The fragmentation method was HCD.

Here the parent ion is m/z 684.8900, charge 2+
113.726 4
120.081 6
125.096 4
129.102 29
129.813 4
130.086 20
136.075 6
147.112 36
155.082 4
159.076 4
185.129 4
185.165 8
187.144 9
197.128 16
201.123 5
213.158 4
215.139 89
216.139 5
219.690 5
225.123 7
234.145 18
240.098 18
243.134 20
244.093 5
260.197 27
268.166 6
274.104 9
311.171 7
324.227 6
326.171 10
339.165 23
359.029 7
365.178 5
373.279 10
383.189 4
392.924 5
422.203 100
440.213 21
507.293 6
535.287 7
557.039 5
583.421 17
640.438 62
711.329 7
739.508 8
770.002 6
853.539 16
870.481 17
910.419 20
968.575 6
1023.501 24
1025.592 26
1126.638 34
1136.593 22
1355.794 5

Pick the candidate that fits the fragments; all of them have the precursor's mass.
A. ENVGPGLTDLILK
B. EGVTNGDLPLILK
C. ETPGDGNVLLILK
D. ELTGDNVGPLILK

Option D. In terms of matched b and y ions, the counts are 4 for A, 4 for B, 3 for C and 11 for D.

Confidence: 99%
Fragment assignments: 215.14 a2, 640.44 y6, 147.11 y1, 1126.64 y11, 129.10 y1-H2O, 260.20 y2, 1025.59 y10, 130.09 y1-NH3, 243.13 b2, 583.42 y5, 853.54 y8, 373.28 y3, 326.17 b3-H2O, 274.10 internal-TGD, 739.51 y7, 711.33 b7-H2O, 225.12 b2-H2O, 324.23 internal-PLI, 968.58 y9, 268.17 internal-GPL, 383.19 b4-H2O, 159.08 internal-TG, 155.08 internal-GP